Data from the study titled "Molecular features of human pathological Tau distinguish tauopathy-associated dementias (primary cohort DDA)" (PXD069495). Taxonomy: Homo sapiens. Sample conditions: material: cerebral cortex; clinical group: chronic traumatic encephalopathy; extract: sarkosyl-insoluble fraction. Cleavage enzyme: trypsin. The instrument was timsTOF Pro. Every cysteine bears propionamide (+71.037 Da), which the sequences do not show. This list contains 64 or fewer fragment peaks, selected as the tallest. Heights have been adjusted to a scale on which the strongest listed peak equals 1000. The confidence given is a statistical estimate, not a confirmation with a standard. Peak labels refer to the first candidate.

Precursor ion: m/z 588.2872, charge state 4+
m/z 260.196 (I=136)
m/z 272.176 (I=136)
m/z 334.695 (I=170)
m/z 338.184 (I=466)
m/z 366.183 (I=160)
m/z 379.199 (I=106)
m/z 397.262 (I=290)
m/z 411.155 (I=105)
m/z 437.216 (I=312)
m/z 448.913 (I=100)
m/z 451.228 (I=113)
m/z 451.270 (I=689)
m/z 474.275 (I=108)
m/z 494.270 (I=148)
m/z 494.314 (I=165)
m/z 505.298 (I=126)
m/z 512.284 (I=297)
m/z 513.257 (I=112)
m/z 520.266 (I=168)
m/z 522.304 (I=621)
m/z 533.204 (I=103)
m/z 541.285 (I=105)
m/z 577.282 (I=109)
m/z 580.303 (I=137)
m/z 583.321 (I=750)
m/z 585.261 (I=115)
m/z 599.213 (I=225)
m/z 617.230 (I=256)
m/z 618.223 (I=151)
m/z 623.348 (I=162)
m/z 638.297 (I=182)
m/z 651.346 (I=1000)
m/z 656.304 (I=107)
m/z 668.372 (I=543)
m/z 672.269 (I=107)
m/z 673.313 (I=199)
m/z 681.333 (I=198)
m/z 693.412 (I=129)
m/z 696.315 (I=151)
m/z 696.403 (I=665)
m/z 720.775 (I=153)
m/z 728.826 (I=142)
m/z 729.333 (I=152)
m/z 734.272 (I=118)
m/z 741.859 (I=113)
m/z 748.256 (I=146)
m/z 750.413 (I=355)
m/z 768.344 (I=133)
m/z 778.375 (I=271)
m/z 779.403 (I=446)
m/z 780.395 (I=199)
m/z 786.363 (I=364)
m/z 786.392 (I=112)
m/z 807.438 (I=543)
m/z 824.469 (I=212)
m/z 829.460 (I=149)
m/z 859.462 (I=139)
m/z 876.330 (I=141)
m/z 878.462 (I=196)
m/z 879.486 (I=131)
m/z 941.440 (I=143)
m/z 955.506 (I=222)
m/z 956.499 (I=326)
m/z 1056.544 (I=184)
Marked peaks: y2 +IK 260.196 | y3 +H 397.262 | y4 +D 512.284 | y5 +A 583.321 | y6 +L 696.403 | y7 +Q 824.469 | y8 +M 955.506 | y9 +T 1056.544 | y11²⁺ +DC 673.313 | y13²⁺ +PE 786.363 | b3 +SIH 338.184 | b4 +L 451.270 | b5 +A 522.304 | b6 +E 651.346 | b7 +Q 779.403 | y4-H2O 494.270 | y7-NH3 807.438 | y9-NH3²⁺ 520.266 | y12-H2O²⁺ 728.826 | y12-NH3²⁺ 729.333 | y16-H2O²⁺ 941.440 | a6 623.348 | int. LADH 437.216 | int. HLAE 451.228
Top candidate: SIHLAEQPEDCTMQLADHIK [0.99]
Precursor mass error: +4.4 ppm; Bonds covered: 14 of 19; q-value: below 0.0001; Protein match: Dynactin subunit 1 (DCTN1, Q14203); Protein's organism: Homo sapiens; Observed mass: 2349.120 Da; Cleavage: one end was not made by the enzyme; Residues whose order the peaks leave open: S1-H3, P8-E9, D10-C11, I19-K20